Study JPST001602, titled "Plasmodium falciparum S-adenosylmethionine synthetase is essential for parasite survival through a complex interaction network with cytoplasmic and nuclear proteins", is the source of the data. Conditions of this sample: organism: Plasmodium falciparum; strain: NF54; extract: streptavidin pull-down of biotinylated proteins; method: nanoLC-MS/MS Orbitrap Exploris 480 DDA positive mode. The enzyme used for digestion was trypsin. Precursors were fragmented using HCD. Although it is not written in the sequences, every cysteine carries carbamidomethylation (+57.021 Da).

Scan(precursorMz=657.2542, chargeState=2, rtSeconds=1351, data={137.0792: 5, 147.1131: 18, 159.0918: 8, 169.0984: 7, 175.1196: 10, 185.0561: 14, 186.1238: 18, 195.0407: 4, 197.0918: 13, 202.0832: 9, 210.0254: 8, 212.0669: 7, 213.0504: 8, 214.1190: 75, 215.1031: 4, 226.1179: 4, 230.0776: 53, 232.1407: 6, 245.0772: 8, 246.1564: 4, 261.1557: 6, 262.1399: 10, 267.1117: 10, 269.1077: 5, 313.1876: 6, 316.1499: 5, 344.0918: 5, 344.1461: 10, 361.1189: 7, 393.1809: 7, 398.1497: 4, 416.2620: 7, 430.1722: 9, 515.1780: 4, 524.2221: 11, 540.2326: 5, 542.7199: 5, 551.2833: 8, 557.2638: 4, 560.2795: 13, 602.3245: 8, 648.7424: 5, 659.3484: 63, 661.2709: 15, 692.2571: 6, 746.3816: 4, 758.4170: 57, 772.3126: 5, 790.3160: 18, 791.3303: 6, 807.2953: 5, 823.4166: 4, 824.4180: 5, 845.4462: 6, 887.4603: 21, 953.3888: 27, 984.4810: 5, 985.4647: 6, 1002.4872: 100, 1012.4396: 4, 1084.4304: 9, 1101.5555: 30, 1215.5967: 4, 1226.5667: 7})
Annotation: 147.1131 [y1]; 202.0832 [a2]; 212.0669 [b2-H2O]; 213.0504 [b2-NH3]; 230.0776 [b2]; 262.1399 [y2]; 344.0918 [b3-NH3]; 361.1189 [b3]; 393.1809 [y3]; 398.1497 [int. EHM]; 430.1722 [int. YEH]; 515.1780 [int. HMMD]; 524.2221 [y4]; 542.7199 [y8^2]; 648.7424 [precursor-NH3^2]; 772.3126 [y6-H2O]; 790.3160 [y6]; 953.3888 [y7]; 1084.4304 [y8]
Proposed sequence: DNMYEHMMDK - firm, 99%
Elemental formula: C53H80N14O19S3
Monoisotopic mass: 1312.4886 Da
Error: +4.0 ppm
Bond coverage: 7 of 9
Stretches of unproven order: D1-N2, E5-H6
Looks chimeric with: VNVDEVGGEALGR/2 at m/z 657.84, with 175.1196 [y1]; 214.1190 [b2]; 232.1407 [y2]; 313.1876 [b3]; 416.2620 [y4]; 602.3245 [y6]; 659.3484 [y7]; 758.4170 [y8]; 887.4603 [y9]; 1002.4872 [y10]; 1101.5555 [y11]; 1215.5967 [y12]